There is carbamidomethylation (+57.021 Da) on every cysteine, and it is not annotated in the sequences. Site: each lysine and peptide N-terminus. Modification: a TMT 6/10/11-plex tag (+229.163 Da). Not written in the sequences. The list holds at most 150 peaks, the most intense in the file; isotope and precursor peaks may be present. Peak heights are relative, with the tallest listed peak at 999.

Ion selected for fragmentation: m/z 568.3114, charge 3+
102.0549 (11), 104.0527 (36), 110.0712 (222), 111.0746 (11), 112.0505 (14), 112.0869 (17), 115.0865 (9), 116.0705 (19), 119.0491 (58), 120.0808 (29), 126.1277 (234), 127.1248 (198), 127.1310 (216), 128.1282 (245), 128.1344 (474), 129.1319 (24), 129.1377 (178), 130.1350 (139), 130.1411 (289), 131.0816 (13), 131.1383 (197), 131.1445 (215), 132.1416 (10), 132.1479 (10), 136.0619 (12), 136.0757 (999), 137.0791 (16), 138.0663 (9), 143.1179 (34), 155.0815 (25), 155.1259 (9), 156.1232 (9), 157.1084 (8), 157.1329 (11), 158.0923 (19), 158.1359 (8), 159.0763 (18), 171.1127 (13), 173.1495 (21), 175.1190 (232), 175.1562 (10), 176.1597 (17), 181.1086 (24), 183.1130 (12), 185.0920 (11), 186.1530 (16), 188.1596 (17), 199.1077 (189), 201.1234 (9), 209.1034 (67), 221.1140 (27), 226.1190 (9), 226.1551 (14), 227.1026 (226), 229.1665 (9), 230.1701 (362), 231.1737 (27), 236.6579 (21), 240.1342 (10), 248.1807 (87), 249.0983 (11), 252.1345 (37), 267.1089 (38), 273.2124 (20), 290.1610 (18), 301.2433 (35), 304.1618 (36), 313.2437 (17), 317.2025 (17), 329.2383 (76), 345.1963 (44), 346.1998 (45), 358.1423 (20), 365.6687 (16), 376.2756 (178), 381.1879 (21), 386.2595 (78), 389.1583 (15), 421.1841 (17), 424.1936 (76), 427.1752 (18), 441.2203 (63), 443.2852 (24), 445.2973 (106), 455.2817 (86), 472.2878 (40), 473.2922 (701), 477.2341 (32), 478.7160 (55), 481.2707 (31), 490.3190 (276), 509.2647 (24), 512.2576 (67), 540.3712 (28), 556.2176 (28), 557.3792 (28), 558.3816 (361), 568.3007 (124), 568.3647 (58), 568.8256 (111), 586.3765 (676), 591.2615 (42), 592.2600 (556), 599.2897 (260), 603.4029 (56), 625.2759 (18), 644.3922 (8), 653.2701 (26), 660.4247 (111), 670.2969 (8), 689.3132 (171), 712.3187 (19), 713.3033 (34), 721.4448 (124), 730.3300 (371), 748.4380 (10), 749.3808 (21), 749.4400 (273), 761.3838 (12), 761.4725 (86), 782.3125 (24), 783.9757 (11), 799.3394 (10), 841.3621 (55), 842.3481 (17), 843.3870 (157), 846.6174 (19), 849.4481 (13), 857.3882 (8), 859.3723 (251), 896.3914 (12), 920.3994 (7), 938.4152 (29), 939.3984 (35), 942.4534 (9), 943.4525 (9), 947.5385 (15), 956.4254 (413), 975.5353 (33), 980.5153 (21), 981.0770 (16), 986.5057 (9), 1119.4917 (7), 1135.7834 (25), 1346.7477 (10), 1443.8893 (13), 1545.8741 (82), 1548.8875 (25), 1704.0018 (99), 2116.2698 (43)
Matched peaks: 376.2756 y1, 490.3190 y2, 603.4029 y3, 660.4247 y4, 761.4725 y5, 317.2025 b1, 477.2341 b2, 592.2600 b3, 689.3132 b4, 843.3870 b6, 942.4534 b7, 473.2922 y2-NH3, 586.3765 y3-NH3, 252.1345 internal-PPG, 230.1701 intact tag, 126.1277 reporter, 127.1248 reporter, 127.1310 reporter, 128.1282 reporter, 128.1344 reporter, 129.1319 reporter, 129.1377 reporter, 130.1350 reporter, 130.1411 reporter, 131.1383 reporter, 131.1445 reporter, 132.1416 reporter M+1, 132.1479 reporter M+1, 231.1737 intact tag M+1, 943.4525 b7 M+1
Candidate: SCDPPGVTGLNK
Confidence: confident
Mods: only the fixed ones | Elemental formula: C67[13C]8H125N17[15N]2O23S | Calculated monoisotopic mass: 1701.9126 Da | Precursor error: -0.1 ppm | Matched intensity: 46% | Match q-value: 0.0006 | From protein: SAM and SH3 domain-containing protein 1 (SASH1, O94885) | Protein positions: 798-809 | Protein's organism: Homo sapiens

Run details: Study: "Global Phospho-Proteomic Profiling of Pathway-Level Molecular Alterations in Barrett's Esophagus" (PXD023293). The material is from Homo sapiens. Protease: trypsin. Note that the instrument was Q Exactive HF-X. Where isotope peaks gave a fragment's charge, it was converted to its singly charged m/z.